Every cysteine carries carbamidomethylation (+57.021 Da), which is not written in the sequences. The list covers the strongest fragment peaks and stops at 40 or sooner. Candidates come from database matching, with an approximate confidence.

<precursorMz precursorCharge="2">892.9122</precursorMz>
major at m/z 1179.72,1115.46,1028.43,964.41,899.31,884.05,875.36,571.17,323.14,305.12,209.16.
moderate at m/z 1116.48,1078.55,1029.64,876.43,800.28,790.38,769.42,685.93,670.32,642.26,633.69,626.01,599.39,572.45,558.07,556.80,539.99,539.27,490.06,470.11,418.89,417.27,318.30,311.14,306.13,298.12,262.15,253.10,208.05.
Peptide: HANFSISEVNDHCVR
Match confidence: near certain, 99%
Error: +2.1 ppm
Cleavages seen: 8 of 14
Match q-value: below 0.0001
Source protein: Uncharacterized protein YdbB (ydbB, P96597)
Residues: 18-32
Taxon: Bacillus subtilis
Neutral mass: 1783.810 Da
Peak labels: 209.16: b2; 305.12: b3-H2O; 323.14: b3; 470.11: b4; 539.27: b5-H2O; 571.17: y4; 642.26: a6; 670.32: b6; 800.28: y6; 884.05: prec-H2O²⁺; 899.31: y7; 1028.43: y8; 1115.46: y9; 1116.48: y9+i

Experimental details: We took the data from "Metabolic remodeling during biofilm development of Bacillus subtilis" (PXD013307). Sample: Bacillus subtilis subsp. subtilis NCIB 3610 = ATCC 6051 = DSM 10. Experimental condition: strain: NCIB 3610; material: pellicle biofilm cells; time: 28 h. Proteins were digested with trypsin. Fragmentation = HCD. Fragments were measured at unit resolution, so match them within 0.5 m/z.